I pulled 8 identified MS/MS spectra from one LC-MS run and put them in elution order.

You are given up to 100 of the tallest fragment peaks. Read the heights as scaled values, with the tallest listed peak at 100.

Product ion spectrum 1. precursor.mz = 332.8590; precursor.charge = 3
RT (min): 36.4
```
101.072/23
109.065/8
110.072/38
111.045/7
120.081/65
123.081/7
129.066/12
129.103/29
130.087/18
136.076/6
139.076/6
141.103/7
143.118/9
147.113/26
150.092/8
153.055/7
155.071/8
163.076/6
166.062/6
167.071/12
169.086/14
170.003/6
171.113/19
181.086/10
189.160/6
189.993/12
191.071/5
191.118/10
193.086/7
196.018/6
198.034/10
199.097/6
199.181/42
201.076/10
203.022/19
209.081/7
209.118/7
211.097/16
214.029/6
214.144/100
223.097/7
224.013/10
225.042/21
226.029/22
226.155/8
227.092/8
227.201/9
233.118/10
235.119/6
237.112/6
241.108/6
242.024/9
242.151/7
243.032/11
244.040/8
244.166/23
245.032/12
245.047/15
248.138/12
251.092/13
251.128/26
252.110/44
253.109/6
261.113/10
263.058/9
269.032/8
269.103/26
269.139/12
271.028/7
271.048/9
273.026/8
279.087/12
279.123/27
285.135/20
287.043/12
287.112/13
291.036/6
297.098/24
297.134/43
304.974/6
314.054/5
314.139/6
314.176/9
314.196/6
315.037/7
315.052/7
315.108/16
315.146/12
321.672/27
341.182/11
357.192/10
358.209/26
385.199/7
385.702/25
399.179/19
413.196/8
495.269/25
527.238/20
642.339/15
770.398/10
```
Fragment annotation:
* 147.113 = y1 +K
* 244.166 = y2 +P
* 358.209 = y3 +N
* 495.269 = y4 +H
* 248.138 = y4²⁺
* 642.339 = y5 +F
* 321.672 = y5²⁺
* 357.192 = y6²⁺ +A
* 770.398 = y7 +G
* 385.702 = y7²⁺
* 129.103 = y1-H2O
* 130.087 = y1-NH3
* 226.155 = y2-H2O
* 341.182 = y3-NH3
* 199.181 = a2
* 242.151 = int(LGA)
* 399.179 = int(FHN)
* 413.196 = int(GAFH)
* 110.072 = imm H
* 120.081 = imm F
Putative peptide: LLGAFHNPK
Certainty: 0.99
PTMs: none; Monoisotopic mass: 995.5553 Da; Intensity explained: 31%; Species: Homo sapiens; Measured neutral mass: 995.555 Da

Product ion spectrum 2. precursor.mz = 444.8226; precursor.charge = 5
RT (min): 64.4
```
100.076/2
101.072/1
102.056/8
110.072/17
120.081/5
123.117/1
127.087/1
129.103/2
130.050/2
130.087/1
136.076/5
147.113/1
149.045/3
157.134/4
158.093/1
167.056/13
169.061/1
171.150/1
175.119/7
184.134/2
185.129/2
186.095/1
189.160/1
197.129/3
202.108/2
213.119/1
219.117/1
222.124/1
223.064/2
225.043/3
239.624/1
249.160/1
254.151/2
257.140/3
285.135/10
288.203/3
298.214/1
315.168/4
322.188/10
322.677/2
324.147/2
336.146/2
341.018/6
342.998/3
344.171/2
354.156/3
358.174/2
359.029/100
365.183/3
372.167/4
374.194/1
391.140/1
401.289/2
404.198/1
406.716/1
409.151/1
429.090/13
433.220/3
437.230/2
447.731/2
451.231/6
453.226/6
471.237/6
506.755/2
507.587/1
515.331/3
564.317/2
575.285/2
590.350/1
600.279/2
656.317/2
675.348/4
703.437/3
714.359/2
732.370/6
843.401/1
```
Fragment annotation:
* 175.119 = y1 +R
* 288.203 = y2 +I
* 401.289 = y3 +I
* 515.331 = y4 +N
* 406.716 = y6²⁺ +C[Carbamidomethyl]H
* 471.237 = y7²⁺ +E
* 506.755 = y8²⁺ +A
* 575.285 = y9²⁺ +H
* 158.093 = y1-NH3
* 254.151 = b3-CH4SO
* 219.117 = a2
* 101.072 = imm Q
* 102.056 = imm E
* 110.072 = imm H
* 120.081 = imm F
Putative peptide: M[Oxidation]VADHLQFLHAEC[Carbamidomethyl]HNIIR
Certainty: 0.90
PTMs: oxidation on M1 and carbamidomethylation on C13; Monoisotopic mass: 2219.0728 Da; Intensity explained: 18%; Species: Homo sapiens; Measured neutral mass: 2219.077 Da

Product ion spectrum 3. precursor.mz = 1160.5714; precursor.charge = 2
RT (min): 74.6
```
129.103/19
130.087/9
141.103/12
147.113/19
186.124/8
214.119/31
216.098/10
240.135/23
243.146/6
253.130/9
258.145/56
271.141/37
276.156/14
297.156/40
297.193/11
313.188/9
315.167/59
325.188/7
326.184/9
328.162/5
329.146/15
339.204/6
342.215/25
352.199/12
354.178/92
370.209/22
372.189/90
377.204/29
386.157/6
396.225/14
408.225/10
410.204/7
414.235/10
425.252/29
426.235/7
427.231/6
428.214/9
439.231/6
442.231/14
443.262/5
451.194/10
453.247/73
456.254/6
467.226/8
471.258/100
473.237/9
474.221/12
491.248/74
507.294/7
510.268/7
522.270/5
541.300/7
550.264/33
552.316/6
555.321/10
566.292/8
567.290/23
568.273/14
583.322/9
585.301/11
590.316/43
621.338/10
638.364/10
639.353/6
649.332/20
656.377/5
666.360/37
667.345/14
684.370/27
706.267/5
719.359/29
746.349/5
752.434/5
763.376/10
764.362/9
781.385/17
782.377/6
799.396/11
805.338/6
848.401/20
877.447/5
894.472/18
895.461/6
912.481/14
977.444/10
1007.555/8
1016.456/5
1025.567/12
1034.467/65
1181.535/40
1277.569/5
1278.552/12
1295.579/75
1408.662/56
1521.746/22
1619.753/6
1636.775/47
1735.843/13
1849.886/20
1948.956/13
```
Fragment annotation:
* 147.113 = y1 +K
* 276.156 = y2 +E
* 377.204 = y3 +T
* 491.248 = y4 +N
* 590.316 = y5 +V
* 719.359 = y6 +E
* 848.401 = y7 +E
* 977.444 = y8 +E
* 1034.467 = y9 +G
* 1181.535 = y10 +F
* 1295.579 = y11 +N
* 1408.662 = y12 +I
* 1521.746 = y13 +I
* 1636.775 = y14 +D
* 1735.843 = y15 +V
* 1849.886 = y16 +N
* 1948.956 = y17 +V
* 372.189 = b2 +EK[GG]
* 471.258 = b3 +V
* 585.301 = b4 +N
* 684.370 = b5 +V
* 799.396 = b6 +D
* 912.481 = b7 +I
* 1025.567 = b8 +I
* 129.103 = y1-H2O
* 130.087 = y1-NH3
* 258.145 = y2-H2O
* 473.237 = y4-H2O
* 474.221 = y4-NH3
* 1016.456 = y9-H2O
* 1277.569 = y11-H2O
* 1278.552 = y11-NH3
* 1619.753 = y14-NH3
* 354.178 = b2-H2O
* 453.247 = b3-H2O
* 567.290 = b4-H2O
* 568.273 = b4-NH3
* 666.360 = b5-H2O
* 667.345 = b5-NH3
* 781.385 = b6-H2O
* 782.377 = b6-NH3
* 894.472 = b7-H2O
* 895.461 = b7-NH3
* 1007.555 = b8-H2O
* 443.262 = a3
* 656.377 = a5
* 186.124 = int(VN-CO)
* 214.119 = int(VN)
* 216.098 = int(NT)
* 297.156 = int(VNT-H2O)
* 313.188 = int(VNV)
* 315.167 = int(VNT)
* 329.146 = int(NVD)
* 342.215 = int(K[GG]V)
* 428.214 = int(VNVD)
* 442.231 = int(NVDI)
Putative peptide: EK[GG]VNVDIINFGEEEVNTEK
Certainty: 0.99
PTMs: a diglycine remnant of ubiquitin on K2; Monoisotopic mass: 2319.1230 Da; Intensity explained: 77%; Measured neutral mass: 2319.128 Da

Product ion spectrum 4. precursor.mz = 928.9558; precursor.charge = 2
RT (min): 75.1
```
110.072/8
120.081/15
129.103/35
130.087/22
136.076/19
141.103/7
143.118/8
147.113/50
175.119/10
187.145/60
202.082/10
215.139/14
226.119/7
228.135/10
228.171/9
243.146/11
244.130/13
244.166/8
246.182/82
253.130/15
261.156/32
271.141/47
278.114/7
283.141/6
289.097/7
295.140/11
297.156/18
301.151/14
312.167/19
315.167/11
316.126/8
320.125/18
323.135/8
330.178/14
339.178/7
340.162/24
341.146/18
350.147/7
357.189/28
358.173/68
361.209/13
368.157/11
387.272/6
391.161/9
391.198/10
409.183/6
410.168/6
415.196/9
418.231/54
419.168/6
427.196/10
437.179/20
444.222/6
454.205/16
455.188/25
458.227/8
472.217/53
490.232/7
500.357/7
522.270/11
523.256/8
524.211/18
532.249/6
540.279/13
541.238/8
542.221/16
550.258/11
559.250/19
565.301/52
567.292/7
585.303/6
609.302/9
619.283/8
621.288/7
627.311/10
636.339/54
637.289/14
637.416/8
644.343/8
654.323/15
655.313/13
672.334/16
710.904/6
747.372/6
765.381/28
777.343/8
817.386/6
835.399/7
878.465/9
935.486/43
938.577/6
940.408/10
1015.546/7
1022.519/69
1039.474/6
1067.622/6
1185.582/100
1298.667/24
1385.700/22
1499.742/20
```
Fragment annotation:
* 147.113 = y1 +K
* 246.182 = y2 +V
* 361.209 = y3 +D
* 418.231 = y4 +G
* 565.301 = y5 +F
* 636.339 = y6 +A
* 765.381 = y7 +E
* 878.465 = y8 +L
* 935.486 = y9 +G
* 1022.519 = y10 +S
* 1185.582 = y11 +Y
* 1298.667 = y12 +I
* 1385.700 = y13 +S
* 1499.742 = y14 +N
* 358.173 = b2 +DK[GG]
* 472.217 = b3 +N
* 559.250 = b4 +S
* 672.334 = b5 +I
* 835.399 = b6 +Y
* 490.232 = b8²⁺ +SG
* 129.103 = y1-H2O
* 130.087 = y1-NH3
* 228.171 = y2-H2O
* 747.372 = y7-H2O
* 340.162 = b2-H2O
* 341.146 = b2-NH3
* 454.205 = b3-H2O
* 455.188 = b3-NH3
* 541.238 = b4-H2O
* 542.221 = b4-NH3
* 654.323 = b5-H2O
* 655.313 = b5-NH3
* 817.386 = b6-H2O
* 330.178 = a2
* 444.222 = a3
* 202.082 = int(NS)
* 297.156 = int(NSI-H2O)
* 315.167 = int(NSI)
* 320.125 = int(FGD)
* 357.189 = int(K[GG]N)
* 391.161 = int(AFGD)
* 120.081 = imm F
* 136.076 = imm Y
Putative peptide: DK[GG]NSIYSGLEAFGDVK
Certainty: 0.99
PTMs: a diglycine remnant of ubiquitin on K2; Monoisotopic mass: 1855.8952 Da; Intensity explained: 64%; Species: Homo sapiens; Measured neutral mass: 1855.897 Da

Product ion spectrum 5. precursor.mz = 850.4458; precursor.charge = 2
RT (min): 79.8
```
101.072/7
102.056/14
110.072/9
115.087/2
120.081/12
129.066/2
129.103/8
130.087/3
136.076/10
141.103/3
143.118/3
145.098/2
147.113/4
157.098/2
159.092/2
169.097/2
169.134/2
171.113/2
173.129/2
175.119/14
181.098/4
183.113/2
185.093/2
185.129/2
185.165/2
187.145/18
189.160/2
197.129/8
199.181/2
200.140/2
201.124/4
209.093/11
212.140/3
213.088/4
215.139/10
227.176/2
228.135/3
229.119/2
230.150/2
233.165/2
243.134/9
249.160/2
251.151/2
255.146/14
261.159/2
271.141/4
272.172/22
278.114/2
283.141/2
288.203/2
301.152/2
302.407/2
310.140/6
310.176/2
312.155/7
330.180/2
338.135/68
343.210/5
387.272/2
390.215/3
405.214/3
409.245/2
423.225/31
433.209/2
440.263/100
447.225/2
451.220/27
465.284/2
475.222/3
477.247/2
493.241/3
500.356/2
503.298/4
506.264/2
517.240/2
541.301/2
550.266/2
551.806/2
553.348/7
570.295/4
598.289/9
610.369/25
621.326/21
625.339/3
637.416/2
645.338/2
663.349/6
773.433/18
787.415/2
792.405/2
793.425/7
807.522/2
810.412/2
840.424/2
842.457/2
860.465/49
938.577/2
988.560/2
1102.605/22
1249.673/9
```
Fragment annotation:
* 175.119 = y1 +R
* 272.172 = y2 +P
* 343.210 = y3 +A
* 440.263 = y4 +P
* 553.348 = y5 +I
* 610.369 = y6 +G
* 773.433 = y7 +Y
* 860.465 = y8 +S
* 1102.605 = y9 +K[GG]
* 551.806 = y9²⁺
* 1249.673 = y10 +F
* 625.339 = y10²⁺
* 209.093 = b2 +[Gln->pyro-Glu]-QP
* 338.135 = b3 +E
* 451.220 = b4 +L
* 598.289 = b5 +F
* 840.424 = b6 +K[GG]
* 255.146 = y2-NH3
* 842.457 = y8-H2O
* 433.209 = b4-H2O
* 181.098 = a2
* 310.140 = a3
* 423.225 = a4
* 570.295 = a5
* 141.103 = int(PA-CO)
* 143.118 = int(GI-CO)
* 169.097 = int(PA)
* 171.113 = int(GI)
* 215.139 = int(EL-CO)
* 233.165 = int(LF-CO)
* 243.134 = int(EL)
* 261.159 = int(LF)
* 330.180 = int(K[GG]S)
* 390.215 = int(FK[GG])
* 477.247 = int(FK[GG]S)
* 493.241 = int(K[GG]SY)
* 503.298 = int(LFK[GG])
* 550.266 = int(K[GG]SYG)
* 101.072 = imm Q
* 102.056 = imm E
* 120.081 = imm F
* 136.076 = imm Y
Putative peptide: [Gln->pyro-Glu]-QPELFK[GG]SYGIPAPR
Certainty: 0.99
PTMs: cyclisation to pyroglutamate on the N-terminus and a diglycine remnant of ubiquitin on K6; Monoisotopic mass: 1698.8730 Da; Intensity explained: 74%; Species: Homo sapiens; Measured neutral mass: 1698.877 Da

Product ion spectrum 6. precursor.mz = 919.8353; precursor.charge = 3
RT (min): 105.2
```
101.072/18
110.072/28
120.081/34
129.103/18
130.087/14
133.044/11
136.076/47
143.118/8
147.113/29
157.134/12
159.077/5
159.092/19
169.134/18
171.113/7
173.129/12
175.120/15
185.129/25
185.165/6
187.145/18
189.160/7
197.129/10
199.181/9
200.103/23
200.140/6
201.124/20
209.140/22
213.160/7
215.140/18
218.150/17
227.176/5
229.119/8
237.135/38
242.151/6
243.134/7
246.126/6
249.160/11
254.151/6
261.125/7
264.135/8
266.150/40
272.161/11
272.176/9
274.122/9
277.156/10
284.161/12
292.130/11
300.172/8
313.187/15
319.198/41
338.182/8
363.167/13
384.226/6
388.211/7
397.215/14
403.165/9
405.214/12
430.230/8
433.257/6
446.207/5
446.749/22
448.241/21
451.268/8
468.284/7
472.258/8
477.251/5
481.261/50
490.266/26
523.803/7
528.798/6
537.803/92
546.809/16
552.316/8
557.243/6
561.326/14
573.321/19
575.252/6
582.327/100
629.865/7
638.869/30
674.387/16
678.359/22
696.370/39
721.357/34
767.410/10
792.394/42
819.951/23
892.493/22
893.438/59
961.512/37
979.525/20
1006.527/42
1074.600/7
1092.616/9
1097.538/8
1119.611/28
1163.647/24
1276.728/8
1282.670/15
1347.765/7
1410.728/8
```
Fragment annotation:
* 147.113 = y1 +K
* 218.150 = y2 +A
* 319.198 = y3 +T
* 448.241 = y4 +E
* 561.326 = y5 +L
* 721.357 = y6 +C[Carbamidomethyl]
* 792.394 = y7 +A
* 893.438 = y8 +T
* 1006.527 = y9 +I
* 1119.611 = y10 +L
* 1282.670 = y11 +Y
* 1410.728 = y12 +Q
* 237.135 = b2 +HV
* 338.182 = b3 +T
* 451.268 = b4 +I
* 552.316 = b5 +T
* 696.370 = b7 +GS
* 397.215 = b8²⁺ +P
* 892.493 = b9 +V
* 446.749 = b9²⁺
* 979.525 = b10 +S
* 490.266 = b10²⁺
* 1092.616 = b11 +I
* 546.809 = b11²⁺
* 1163.647 = b12 +A
* 582.327 = b12²⁺
* 1276.728 = b13 +L
* 638.869 = b13²⁺
* 1347.765 = b14 +A
* 674.387 = b14²⁺
* 819.951 = b16²⁺ +QY
* 129.103 = y1-H2O
* 130.087 = y1-NH3
* 200.140 = y2-H2O
* 201.124 = y2-NH3
* 430.230 = y4-H2O
* 272.161 = y5-H2O²⁺
* 433.257 = b4-H2O
* 678.359 = b7-H2O
* 388.211 = b8-H2O²⁺
* 961.512 = b10-H2O
* 481.261 = b10-H2O²⁺
* 1074.600 = b11-H2O
* 537.803 = b11-H2O²⁺
* 573.321 = b12-H2O²⁺
* 629.865 = b13-H2O²⁺
* 209.140 = a2
* 157.134 = int(IA-CO)
* 159.077 = int(TG)
* 169.134 = int(PV-CO)
* 185.129 = int(IA)
* 187.145 = int(TI-CO)
* 197.129 = int(PV)
* 199.181 = int(LI-CO)
* 200.103 = int(AQ)
* 215.140 = int(TI)
* 227.176 = int(LI)
* 243.134 = int(LE)
* 246.126 = int(C[Carbamidomethyl]L-CO)
* 249.160 = int(YL-CO)
* 264.135 = int(QY-CO)
* 266.150 = int(SPV-H2O)
* 274.122 = int(C[Carbamidomethyl]L)
* 277.156 = int(YL)
* 284.161 = int(SPV)
* 292.130 = int(QY)
* 313.187 = int(LAQ)
* 363.167 = int(AQY)
* 384.226 = int(ALAQ)
* 403.165 = int(C[Carbamidomethyl]LE)
* 405.214 = int(QYL)
* 446.207 = int(ITAC[Carbamidomethyl])
* 468.284 = int(PVSIA)
* 101.072 = imm Q
* 110.072 = imm H
* 133.044 = imm C(cam)
* 136.076 = imm Y
Putative peptide: HVTITGSPVSIALAQYLITAC[Carbamidomethyl]LETAK
Certainty: 0.99
PTMs: carbamidomethylation on C21; Monoisotopic mass: 2756.4783 Da; Intensity explained: 88%; Species: Homo sapiens; Measured neutral mass: 2756.484 Da

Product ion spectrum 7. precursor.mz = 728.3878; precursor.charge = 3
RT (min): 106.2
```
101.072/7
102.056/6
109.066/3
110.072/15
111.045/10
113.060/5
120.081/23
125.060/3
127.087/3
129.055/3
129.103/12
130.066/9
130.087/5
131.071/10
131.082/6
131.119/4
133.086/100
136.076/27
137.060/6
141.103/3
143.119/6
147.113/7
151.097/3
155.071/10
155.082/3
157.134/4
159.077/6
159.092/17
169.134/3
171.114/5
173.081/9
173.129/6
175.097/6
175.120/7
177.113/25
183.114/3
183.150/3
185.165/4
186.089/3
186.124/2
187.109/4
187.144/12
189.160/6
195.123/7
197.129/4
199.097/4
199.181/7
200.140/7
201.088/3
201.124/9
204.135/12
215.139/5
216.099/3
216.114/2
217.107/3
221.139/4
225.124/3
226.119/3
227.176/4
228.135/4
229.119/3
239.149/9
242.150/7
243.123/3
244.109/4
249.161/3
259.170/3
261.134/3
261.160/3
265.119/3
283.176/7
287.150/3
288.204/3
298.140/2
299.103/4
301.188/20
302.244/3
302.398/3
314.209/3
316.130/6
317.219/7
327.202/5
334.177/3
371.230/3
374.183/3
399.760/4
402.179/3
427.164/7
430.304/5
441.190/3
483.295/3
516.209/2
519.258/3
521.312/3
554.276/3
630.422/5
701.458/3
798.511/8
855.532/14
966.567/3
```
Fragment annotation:
* 147.113 = y1 +K
* 204.135 = y2 +G
* 317.219 = y3 +L
* 430.304 = y4 +L
* 630.422 = y6 +SL
* 701.458 = y7 +A
* 798.511 = y8 +P
* 399.760 = y8²⁺
* 855.532 = y9 +G
* 159.077 = b2 +SA
* 216.099 = b3 +G
* 402.179 = b4 +W
* 129.103 = y1-H2O
* 130.087 = y1-NH3
* 186.124 = y2-H2O
* 187.109 = y2-NH3
* 966.567 = y10-NH3
* 483.295 = y10-H2O²⁺
* 441.190 = b5-H2O
* 554.276 = b6-H2O
* 131.082 = a2
* 374.183 = a4
* 101.072 = imm Q
* 102.056 = imm E
* 159.092 = imm W
Putative peptide: SAGWGLAEWELQGPASLLLGK
Certainty: 0.99
PTMs: none; Monoisotopic mass: 2182.1423 Da; Intensity explained: 23%; Species: Homo sapiens; Measured neutral mass: 2182.142 Da

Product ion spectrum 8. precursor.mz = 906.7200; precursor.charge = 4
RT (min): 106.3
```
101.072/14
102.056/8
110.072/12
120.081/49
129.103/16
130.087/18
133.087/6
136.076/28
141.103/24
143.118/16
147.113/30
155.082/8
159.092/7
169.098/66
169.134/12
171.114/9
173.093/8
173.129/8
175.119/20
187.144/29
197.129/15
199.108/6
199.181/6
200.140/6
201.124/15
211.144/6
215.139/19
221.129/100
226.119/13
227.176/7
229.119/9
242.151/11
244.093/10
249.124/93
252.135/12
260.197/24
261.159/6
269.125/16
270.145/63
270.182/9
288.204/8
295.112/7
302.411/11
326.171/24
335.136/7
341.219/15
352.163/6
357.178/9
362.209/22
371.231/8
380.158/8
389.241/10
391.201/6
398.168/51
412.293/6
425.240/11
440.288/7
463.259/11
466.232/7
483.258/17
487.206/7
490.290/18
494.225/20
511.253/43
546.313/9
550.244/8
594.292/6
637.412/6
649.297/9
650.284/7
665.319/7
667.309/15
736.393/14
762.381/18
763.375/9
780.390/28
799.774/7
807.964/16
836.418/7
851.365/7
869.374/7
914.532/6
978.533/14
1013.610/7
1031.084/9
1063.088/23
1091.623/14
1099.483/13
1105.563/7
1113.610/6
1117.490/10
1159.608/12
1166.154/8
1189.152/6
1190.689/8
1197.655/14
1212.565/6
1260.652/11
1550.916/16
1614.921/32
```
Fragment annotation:
* 147.113 = y1 +K
* 260.197 = y2 +I
* 389.241 = y3 +E
* 490.290 = y4 +T
* 736.393 = y6 +M[Oxidation]V
* 978.533 = y7 +K[GG]
* 1091.623 = y8 +L
* 546.313 = y8²⁺
* 1190.689 = y9 +V
* 1614.921 = y13
* 807.964 = y13²⁺
* 1063.088 = y18²⁺
* 1113.610 = y19²⁺ +T
* 1197.655 = y21²⁺ +PA
* 249.124 = b2 +TF
* 362.209 = b3 +I
* 463.259 = b4 +T
* 665.319 = b6 +SD
* 1117.490 = b10
* 129.103 = y1-H2O
* 130.087 = y1-NH3
* 371.231 = y3-H2O
* 914.532 = y7-CH4SO
* 1550.916 = y13-CH4SO
* 1031.084 = y18-CH4SO²⁺
* 1189.152 = y21-NH3²⁺
* 1099.483 = b10-H2O
* 1212.565 = b11-H2O
* 221.129 = a2
* 252.135 = int(PAT-H2O)
* 269.125 = int(PGN)
* 270.145 = int(PAT)
* 326.171 = int(PVE)
* 357.178 = int(NEI)
* 398.168 = int(PGNE)
* 425.240 = int(PVEV)
* 511.253 = int(PGNEI)
* 102.056 = imm E
* 120.081 = imm F
Putative peptide: TFITSDFM[Oxidation]TGIPATPGNEIPVEVVLK[GG]M[Oxidation]VTEIK
Certainty: 0.99
PTMs: oxidation on M8, a diglycine remnant of ubiquitin on K26 and oxidation on M27; Monoisotopic mass: 3622.8514 Da; Intensity explained: 54%; Species: Homo sapiens; Measured neutral mass: 3622.851 Da

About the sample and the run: Sample: Homo sapiens. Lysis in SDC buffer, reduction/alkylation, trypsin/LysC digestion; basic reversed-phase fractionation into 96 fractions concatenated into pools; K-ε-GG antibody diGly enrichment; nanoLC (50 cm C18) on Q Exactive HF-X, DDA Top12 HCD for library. Experimental condition: strain: U2OS; material: cells; treatment: MG132 (proteasome inhibitor); dose: 10 µM; time: 4 h; medium: DMEM with 10% fetal bovine serum; extract: diGly (K-ε-GG) antibody enrichment; fraction: pool P2. The digesting enzyme was trypsin. Precursor fragmentation: HCD.